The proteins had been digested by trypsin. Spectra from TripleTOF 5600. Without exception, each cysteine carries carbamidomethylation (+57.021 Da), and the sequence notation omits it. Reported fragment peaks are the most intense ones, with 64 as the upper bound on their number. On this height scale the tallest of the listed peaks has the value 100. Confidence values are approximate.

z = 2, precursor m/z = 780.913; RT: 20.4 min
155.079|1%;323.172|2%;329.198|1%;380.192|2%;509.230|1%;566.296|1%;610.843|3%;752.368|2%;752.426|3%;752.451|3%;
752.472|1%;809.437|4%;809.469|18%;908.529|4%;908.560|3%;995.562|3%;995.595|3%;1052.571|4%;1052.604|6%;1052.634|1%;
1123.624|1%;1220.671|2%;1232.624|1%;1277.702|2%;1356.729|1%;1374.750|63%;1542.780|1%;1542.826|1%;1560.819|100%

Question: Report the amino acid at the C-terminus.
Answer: Arginine (R).

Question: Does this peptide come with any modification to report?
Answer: The answer is no.

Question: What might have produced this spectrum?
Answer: GEPGPAGSVGPVGAVGPR (0.99)

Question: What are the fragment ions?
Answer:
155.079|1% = none;323.172|2% = int PGPA;329.198|1% = y(3);380.192|2% = int PGPAG;509.230|1% = b(6);566.296|1% = none;610.843|3% = y(14) 2+;752.368|2% = b(9);752.426|3% = none;752.451|3% = y(8);
752.472|1% = none;809.437|4% = none;809.469|18% = y(9);908.529|4% = y(10);908.560|3% = none;995.562|3% = y(11);995.595|3% = none;1052.571|4% = y(12);1052.604|6% = none;1052.634|1% = none;
1123.624|1% = y(13);1220.671|2% = y(14);1232.624|1% = b(15);1277.702|2% = y(15);1356.729|1% = y(16)-H2O;1374.750|63% = y(16);1542.780|1% = none;1542.826|1% = none;1560.819|100% = precursor

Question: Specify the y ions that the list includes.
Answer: y3, y8, y9, y10, y11, y12, y13, y14, y15 and y16.